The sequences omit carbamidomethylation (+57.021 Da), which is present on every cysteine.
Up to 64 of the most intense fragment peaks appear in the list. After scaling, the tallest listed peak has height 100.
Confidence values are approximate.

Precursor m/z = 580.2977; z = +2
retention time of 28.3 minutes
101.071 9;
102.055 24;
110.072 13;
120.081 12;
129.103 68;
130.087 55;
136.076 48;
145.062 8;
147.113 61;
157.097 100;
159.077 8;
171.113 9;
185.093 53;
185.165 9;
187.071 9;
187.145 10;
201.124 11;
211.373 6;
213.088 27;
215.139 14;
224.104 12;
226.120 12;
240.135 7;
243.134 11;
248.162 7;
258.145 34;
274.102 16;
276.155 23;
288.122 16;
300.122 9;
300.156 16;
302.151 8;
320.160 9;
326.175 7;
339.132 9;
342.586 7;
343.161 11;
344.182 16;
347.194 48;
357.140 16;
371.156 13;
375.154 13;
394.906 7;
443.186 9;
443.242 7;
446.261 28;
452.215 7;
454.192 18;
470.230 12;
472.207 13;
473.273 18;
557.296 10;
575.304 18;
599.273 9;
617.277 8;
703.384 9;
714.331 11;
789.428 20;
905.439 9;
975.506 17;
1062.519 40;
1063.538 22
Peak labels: 147.113 -> y1, 276.155 -> y2, 347.194 -> y3, 446.261 -> y4, 575.304 -> y5, 789.428 -> y7, 975.506 -> y9, 1062.519 -> y10, 185.093 -> b2, 371.156 -> b4, 472.207 -> b5, 714.331 -> b7, 129.103 -> y1-H2O, 130.087 -> y1-NH3, 258.145 -> y2-H2O, 557.296 -> y5-H2O, 224.104 -> b3-H2O, 454.192 -> b5-H2O, 157.097 -> a2, 343.161 -> a4, 145.062 -> internal SG, 159.077 -> internal GE-CO, 171.113 -> internal VA, 187.071 -> internal GE, 187.145 -> internal TI-CO, 215.139 -> internal TI, 243.134 -> internal IE, 274.102 -> internal SGE, 300.156 -> internal EVA, 344.182 -> internal ETI, 375.154 -> internal SGET, 102.055 -> immonium E
Top candidate: PSGETIEVAEK
Confidence in the match: 0.99
Modifications: none | Precursor mass error: +3.5 ppm | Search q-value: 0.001 | Protein: ArgE/DapE family peptidase (HMPREF9195_02074, A0AA87TE75) | Residues: 194-204 | Peptide ends: one end was not made by the enzyme | Stretches of unproven order: G3-E4

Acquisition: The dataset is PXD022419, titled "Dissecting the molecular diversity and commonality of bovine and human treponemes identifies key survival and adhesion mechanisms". Experimental condition: organism: Treponema sp. T19; material: cell pellet. The protease used was trypsin. The instrument was Q Exactive.